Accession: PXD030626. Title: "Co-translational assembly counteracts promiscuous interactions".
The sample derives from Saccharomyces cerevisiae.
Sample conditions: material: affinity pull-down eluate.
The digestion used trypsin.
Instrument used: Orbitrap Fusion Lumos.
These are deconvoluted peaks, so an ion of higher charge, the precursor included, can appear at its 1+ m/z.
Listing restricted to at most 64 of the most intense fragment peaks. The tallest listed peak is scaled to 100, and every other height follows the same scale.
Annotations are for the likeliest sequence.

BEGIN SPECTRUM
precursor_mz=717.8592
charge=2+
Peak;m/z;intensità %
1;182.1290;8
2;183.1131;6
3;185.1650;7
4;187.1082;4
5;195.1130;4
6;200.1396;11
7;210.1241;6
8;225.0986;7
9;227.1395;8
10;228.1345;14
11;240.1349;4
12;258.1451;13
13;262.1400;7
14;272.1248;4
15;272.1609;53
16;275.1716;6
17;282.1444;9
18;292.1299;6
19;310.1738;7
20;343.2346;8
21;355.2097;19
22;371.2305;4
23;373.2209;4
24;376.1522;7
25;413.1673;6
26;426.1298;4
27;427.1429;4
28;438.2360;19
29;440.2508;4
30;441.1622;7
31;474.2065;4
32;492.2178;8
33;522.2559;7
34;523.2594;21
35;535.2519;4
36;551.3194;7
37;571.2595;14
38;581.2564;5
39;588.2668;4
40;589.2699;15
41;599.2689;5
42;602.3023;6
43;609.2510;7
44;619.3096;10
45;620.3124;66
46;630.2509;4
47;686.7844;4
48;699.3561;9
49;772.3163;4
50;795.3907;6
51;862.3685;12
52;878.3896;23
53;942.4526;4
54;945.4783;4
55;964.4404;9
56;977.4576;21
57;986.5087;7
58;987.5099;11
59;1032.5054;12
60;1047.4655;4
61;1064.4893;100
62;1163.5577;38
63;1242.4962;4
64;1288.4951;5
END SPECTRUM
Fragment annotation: y2-NH3 (258.1451) | b3 (272.1609) | y2 (275.1716) | a4 (343.2346) | b4 (371.2305) | int VDD(-h2o)D (427.1429) | y3 (438.2360) | b5-H2O (440.2508) | int DD(-h2o)DI (441.1622) | y4 (551.3194) | y7 (878.3896) | y8 (977.4576) | y9-NH3 (1047.4655) | y9 (1064.4893) | y10 (1163.5577)
Proposed peptide: TGLVSVDD(-h2o)DIYQK (prob. 0.30); TGLVSVDDD(-h2o)IYQK (prob. 0.30); TGLVSVD(-h2o)DDIYQK (prob. 0.30)
The peaks do not settle the modification site.
From protein: Acetyl-CoA carboxylase (ACC1, Q00955)
Location: 217-229
Protein's organism: Saccharomyces cerevisiae